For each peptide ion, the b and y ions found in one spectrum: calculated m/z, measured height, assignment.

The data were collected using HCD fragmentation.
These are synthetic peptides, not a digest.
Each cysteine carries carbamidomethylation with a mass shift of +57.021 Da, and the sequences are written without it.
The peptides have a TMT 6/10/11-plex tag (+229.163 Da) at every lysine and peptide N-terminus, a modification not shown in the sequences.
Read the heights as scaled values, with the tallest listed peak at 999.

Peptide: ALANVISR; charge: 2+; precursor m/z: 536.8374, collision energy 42
175.12 899 y1
262.15 160 y2
301.21 509 b1
375.24 80 y3
414.29 310 b2
474.30 50 y4
485.33 350 b3
588.35 50 y5
599.37 999 b4
659.38 100 y6
698.44 380 b5
772.47 110 y7
811.52 50 b6

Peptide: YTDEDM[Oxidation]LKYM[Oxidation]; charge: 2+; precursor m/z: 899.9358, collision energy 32
166.05 10 y1
329.12 20 y2
393.23 360 b1
494.28 150 b2
609.31 809 b3
686.37 100 y3
735.88 470 b8++
738.35 180 b4
799.46 50 y4
817.41 300 b9++
853.38 999 b5
946.49 80 y5
1000.41 60 b6
1113.50 80 b7
1190.56 60 y7
1305.59 30 y8
1406.64 40 y9

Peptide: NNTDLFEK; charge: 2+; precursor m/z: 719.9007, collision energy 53
344.21 999 b1
376.28 390 y1
458.26 340 b2
505.32 140 y2
559.30 140 b3
652.39 60 y3
674.33 769 b4
765.47 20 y4
787.41 20 b5

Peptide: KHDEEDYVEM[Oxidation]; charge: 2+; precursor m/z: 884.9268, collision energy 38
166.05 60 y1
295.10 20 y2
549.30 60 b5++
587.43 50 b1
606.82 999 b6++
688.35 280 b7++
737.88 90 b8++
802.40 40 b9++
839.51 30 b3
1212.63 60 b6
1375.69 20 b7

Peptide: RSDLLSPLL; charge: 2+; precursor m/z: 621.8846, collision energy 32
132.10 40 y1
245.19 90 y2
342.24 430 y3
351.21 80 b4++
386.27 10 b1
407.75 140 b5++
429.27 130 y4
451.27 420 b6++
473.30 10 b2
499.80 370 b7++
556.34 999 b8++
588.33 140 b3
701.41 80 b4
814.50 130 b5
901.53 549 b6
1111.67 30 b8

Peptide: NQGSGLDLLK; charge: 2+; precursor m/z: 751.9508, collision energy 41
344.21 599 b1
376.28 779 y1
472.27 340 b2
489.36 320 y2
529.29 200 b3
602.44 460 y3
616.33 170 b4
673.35 300 b5
717.47 160 y4
786.43 150 b6
830.55 40 y5
887.58 90 y6
901.46 999 b7
974.61 60 y7
1014.54 200 b8
1031.63 120 y8
1127.63 90 b9
1159.69 30 y9